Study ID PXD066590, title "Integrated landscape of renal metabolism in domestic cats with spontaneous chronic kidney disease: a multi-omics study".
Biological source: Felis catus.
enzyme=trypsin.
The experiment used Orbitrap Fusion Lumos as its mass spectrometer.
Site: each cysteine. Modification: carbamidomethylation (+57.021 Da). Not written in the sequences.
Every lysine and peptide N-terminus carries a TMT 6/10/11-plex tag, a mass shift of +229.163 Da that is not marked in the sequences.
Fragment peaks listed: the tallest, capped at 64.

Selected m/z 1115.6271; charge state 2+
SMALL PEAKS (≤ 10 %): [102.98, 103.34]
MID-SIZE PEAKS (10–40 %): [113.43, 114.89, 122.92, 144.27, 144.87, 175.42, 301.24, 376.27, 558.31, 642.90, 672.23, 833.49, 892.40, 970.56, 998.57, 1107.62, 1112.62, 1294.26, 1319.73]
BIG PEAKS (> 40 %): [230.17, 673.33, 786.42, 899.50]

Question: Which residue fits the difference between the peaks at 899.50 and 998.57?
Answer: A difference of 99.07 is observed; it matches valine (V), residue mass 99.07.

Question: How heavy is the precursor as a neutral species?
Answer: 2229.240 Da, where the mass equals 2 times (m/z − 1.00728).

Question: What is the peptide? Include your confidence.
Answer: VNDDIIVNWVNETLK
Estimated confidence: 0.99
Not ruled out: none found

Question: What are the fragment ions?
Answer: 673.33 is b(4), 230.17 is whole tag, 786.42 is b(5), 899.50 is b(6), 376.27 is y(1), 558.31 is b(3), 1112.62 is b(8), 998.57 is b(7), 833.49 is y(5), 301.24 is a(1)

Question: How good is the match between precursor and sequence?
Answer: m/z calculated: 1115.6278. Resulting error: -0.6 ppm.